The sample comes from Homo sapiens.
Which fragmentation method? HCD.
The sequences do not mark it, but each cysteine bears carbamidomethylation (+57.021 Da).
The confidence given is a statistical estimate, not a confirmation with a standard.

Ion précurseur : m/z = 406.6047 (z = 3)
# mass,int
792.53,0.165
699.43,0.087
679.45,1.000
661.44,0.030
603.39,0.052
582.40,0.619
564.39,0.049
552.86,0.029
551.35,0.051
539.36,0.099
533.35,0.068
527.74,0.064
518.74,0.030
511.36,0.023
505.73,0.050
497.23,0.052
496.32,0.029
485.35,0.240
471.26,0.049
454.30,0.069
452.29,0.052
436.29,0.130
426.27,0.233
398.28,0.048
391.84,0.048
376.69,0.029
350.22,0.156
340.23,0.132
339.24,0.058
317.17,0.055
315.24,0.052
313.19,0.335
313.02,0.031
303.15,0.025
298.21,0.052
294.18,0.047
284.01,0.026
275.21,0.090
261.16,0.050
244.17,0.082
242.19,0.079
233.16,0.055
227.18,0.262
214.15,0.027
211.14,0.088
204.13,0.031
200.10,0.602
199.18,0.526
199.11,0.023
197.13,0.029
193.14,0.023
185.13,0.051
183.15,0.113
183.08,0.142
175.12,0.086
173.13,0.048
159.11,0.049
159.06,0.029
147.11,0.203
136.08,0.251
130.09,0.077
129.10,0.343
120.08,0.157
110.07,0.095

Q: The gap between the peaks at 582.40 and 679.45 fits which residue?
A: Gap: 97.05 | Match: proline (P) | Residue mass: 97.05

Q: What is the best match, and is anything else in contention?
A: IIAQLPPPIKK - 99%

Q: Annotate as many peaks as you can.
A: y(6) (679.45); y(5) (582.40); int AQ (200.10); a(2) (199.18); y(1)-H2O (129.10); int IAQ (313.19); b(2) (227.18); y(4) (485.35); b(4) (426.27); y(1) (147.11); y(7) (792.53); y(6)++ (340.23); int PPIK (436.29); int LP-CO (183.15); b(5) (539.36); y(2) (275.21); int LP (211.14); int IK (242.19); y(1)-NH3 (130.09); int PPPIK (533.35); int PIK (339.24); b(3) (298.21); y(8)-NH3++ (452.29); int IA (185.13); a(4) (398.28); y(9)++ (496.32); y(10)++ (552.86); a(5) (511.36)